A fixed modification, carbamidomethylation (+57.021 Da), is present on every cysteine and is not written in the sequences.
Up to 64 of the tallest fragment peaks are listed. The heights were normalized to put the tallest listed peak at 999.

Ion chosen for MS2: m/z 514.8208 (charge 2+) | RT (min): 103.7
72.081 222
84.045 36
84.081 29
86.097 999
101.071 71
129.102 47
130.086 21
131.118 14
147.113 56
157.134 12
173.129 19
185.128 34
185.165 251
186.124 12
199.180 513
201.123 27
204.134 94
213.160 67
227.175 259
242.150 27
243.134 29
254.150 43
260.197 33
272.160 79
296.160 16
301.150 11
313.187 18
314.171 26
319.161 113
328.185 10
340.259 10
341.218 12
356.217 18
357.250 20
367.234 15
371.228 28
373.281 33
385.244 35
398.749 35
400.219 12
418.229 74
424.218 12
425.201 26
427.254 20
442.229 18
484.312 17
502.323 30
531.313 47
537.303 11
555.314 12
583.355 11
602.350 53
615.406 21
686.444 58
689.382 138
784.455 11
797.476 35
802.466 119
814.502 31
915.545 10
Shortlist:
1. LLLSALVDGK (secure)
Modifications: none
Chemical formula: C47H85N11O14
Calculated monoisotopic mass: 1027.6277 Da
Intensity explained: 75%
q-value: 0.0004
Observed mass: 1027.627 Da
Order not fixed by the main ion series: none
What each peak is:
m/z 147.113: y1
m/z 204.134: y2
m/z 319.161: y3
m/z 418.229: y4
m/z 531.313: y5
m/z 602.350: y6
m/z 689.382: y7
m/z 802.466: y8
m/z 915.545: y9
m/z 227.175: b2
m/z 340.259: b3
m/z 129.102: y1-H2O
m/z 130.086: y1-NH3
m/z 186.124: y2-H2O
m/z 301.150: y3-H2O
m/z 400.219: y4-H2O
m/z 784.455: y8-H2O
m/z 199.180: a2
m/z 157.134: int. AL-CO
m/z 173.129: int. LS-CO
m/z 185.128: int. AL
m/z 201.123: int. LS
m/z 254.150: int. LSA-H2O
m/z 272.160: int. LSA
m/z 328.185: int. LVD
m/z 371.228: int. SALV
m/z 385.244: int. LLSA
m/z 72.081: imm. V
m/z 84.081: imm. K-NH3
m/z 86.097: imm. L/I
Likely also present: VLQALELLK, charge 2, m/z 513.83; its peaks: b2 213.160, y2 260.197, b3 341.218, y3 373.281, y4 502.323, y5 615.406, y6 686.444, y7 814.502

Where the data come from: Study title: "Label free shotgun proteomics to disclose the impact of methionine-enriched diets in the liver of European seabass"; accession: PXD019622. The sample comes from Dicentrarchus labrax. Recorded for this sample: material: liver; time: 85 days of feeding. Proteins were digested with trypsin. Spectrometer: Q Exactive.